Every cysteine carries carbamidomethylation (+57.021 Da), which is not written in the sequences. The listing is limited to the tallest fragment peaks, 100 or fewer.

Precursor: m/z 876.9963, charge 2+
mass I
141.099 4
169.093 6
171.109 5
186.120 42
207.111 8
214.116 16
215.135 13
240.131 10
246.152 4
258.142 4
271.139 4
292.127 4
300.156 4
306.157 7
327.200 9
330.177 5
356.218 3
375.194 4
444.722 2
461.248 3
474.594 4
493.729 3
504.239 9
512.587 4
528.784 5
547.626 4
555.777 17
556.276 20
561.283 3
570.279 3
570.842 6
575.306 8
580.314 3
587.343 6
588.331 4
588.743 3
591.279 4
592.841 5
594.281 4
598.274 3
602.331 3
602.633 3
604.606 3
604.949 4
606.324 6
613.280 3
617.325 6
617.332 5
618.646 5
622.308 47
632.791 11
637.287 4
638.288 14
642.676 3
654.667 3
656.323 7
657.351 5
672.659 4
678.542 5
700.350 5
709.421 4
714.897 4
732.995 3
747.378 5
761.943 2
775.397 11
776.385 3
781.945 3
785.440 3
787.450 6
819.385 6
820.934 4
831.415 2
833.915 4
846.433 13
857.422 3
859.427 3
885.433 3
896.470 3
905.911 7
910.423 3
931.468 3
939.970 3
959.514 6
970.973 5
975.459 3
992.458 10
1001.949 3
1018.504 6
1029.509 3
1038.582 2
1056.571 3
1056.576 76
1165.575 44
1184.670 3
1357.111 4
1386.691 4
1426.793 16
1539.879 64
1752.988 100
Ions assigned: 246.152 y2 +AR | 375.194 y3 +E | 504.239 y4 +E | 617.325 y5 +L | 775.397 y7 +GT | 846.433 y8 +A | 959.514 y9 +I | 1056.571 y10 +P | 528.784 y10^2+ | 1184.670 y11 +K | 592.841 y11^2+ | 657.351 y12^2+ +E | 1426.793 y13 +I | 1539.879 y14 +L | 214.116 b2 +NV | 327.200 b3 +L | 700.350 y6-H2O | 186.120 a2 | 1752.988 prec | 356.218 int(LIE)
What it could be:
  NVLIEKPIAGTLEEAR	almost certain
PTMs: none; Molecular formula: C77H133N21O25; Mass error: -0.1 ppm; Share of listed intensity explained: 38%; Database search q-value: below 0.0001; Source protein: Predicted dehydrogenase (CSP5_0163, A0A1N5SC53); Residues: 85-100; Organism: Cuniculiplasma divulgatum; Order not shown by the fragments: N1-V2, G10-T11, A15-R16

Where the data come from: Species: Cuniculiplasma divulgatum. The study asks how the acidophilic archaeon Cuniculiplasma divulgatum responds to a short cold shock. Triplicate exponential cultures grown at 37 °C were split; one half was placed at 0 °C for 3 h while the other half stayed at 37 °C, and intracellular proteomes were compared by label-free quantification. Recorded for this sample: strain: S5 (JCM 30642T); material: cells; medium: modified DSMZ medium 88. Cleavage enzyme: trypsin.